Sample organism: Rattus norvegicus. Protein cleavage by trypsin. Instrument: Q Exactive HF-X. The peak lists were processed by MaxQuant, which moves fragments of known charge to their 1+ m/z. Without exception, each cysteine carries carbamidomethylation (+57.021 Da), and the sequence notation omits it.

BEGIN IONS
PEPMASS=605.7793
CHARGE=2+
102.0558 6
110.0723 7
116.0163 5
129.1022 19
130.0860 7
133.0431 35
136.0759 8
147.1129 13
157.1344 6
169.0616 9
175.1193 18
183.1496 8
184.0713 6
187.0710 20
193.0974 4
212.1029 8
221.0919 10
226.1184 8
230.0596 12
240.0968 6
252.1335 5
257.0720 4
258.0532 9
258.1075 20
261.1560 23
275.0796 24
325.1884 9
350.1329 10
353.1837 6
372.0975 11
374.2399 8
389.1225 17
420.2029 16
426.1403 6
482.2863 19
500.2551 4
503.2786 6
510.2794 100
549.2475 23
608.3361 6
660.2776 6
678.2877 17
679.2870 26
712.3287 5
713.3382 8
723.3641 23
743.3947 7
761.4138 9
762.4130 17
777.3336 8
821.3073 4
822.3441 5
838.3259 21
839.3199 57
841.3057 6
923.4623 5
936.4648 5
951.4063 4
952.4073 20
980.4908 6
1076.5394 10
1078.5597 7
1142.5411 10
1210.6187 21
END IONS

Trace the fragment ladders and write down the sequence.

The precursor's neutral mass is 1209.544 Da, given m/z 605.7793 and charge 2+.

Series: y; read from: C-terminus; start: water plus a proton (19.018):
y1 147.1129: +128.0951 = K
y2 261.1560: +114.0431 = N
y3 374.2399: +113.0839 = L/I
y4 503.2786: +129.0387 = E
y6 723.3641: +220.0855 = perhaps G + Y (order unknown)
y8 936.4648: +213.1007 = perhaps N + V (order unknown)
From the end of the y ladder to the whole peptide (MH+): 274.09 = perhaps C(+57.02) + N (order unknown)

The b ions, taken from the N-terminus, build up from a proton (1.007):
b2 275.0796: +274.0723 = perhaps C(+57.02) + N (order unknown)
b3 389.1225: +114.0429 = N

From b 389.1225, y 723.3641 and the neutral mass: 99.07 = V

Combined: <274.0723>NV<220.0855>ELNK. These steps give only the mass of each gap. Any L could be I.

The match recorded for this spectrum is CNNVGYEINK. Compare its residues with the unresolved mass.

274.0723 Da is C[Carbamidomethyl]N, whose residues add up to 274.074.
220.0855 Da is GY, whose residues add up to 220.085.
The peptide's calculated mass is 1209.545 Da.

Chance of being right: 99%
Ions assigned:
a1: 133.04
b2: 275.08
y2: 261.16
y6: 723.36
y1-H2O: 129.10
b3: 389.12
y1: 147.11
b3-NH3: 372.10
internal GYE: 350.13
b2-NH3: 258.05
imm(Y): 136.08
y3: 374.24
y1-NH3: 130.09
imm(E): 102.06
y6-H2O^2: 353.18
y4: 503.28
y8: 936.46
b2-H2O: 257.07